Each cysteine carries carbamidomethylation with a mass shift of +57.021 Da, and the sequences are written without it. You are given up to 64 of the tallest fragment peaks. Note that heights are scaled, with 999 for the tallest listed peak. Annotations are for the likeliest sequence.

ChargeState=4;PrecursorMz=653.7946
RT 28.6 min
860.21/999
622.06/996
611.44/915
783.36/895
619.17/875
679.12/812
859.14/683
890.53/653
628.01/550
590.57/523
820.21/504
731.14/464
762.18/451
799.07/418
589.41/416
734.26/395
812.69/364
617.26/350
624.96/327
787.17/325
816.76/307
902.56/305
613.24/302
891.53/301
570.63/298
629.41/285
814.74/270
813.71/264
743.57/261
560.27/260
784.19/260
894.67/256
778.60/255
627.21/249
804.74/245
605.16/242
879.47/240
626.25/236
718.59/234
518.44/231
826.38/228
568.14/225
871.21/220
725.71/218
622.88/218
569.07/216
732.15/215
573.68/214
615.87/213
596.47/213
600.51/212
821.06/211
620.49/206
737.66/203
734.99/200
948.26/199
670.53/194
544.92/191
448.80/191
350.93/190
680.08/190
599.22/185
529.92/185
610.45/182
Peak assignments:
- 518.44: y4
- 589.41: y5
- 731.14: b13++ or y19+++
- 778.60: y13++
- 783.36: y21+++
- 812.69: b14++
- 871.21: y15++
- 890.53: y8 or b16++
- 948.26: b17++
Putative peptide: HQGVM[Oxidation]VGM[Oxidation]GQKDCYVGDEAQSKR [probable]
Modifications: oxidation on M5 and oxidation on M8
Chemical formula: C105H170N34O38S3
Precursor mass error: -3.2 ppm
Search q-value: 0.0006
Taxon: Drosophila melanogaster

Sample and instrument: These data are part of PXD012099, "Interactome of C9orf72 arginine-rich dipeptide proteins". This sample is of Drosophila melanogaster origin. Conditions of this sample: material: brain (adult neurons); genotype: elavGS-driven polyPR (90-100 repeats) with GSTAP tag; treatment: bait: polyPR; extract: tandem affinity purification (GSTAP). Proteolysis was carried out with trypsin. Fragment spectra were generated by CID and measured on LTQ Orbitrap Velos. MS2 resolution: low (0.5 m/z tolerance).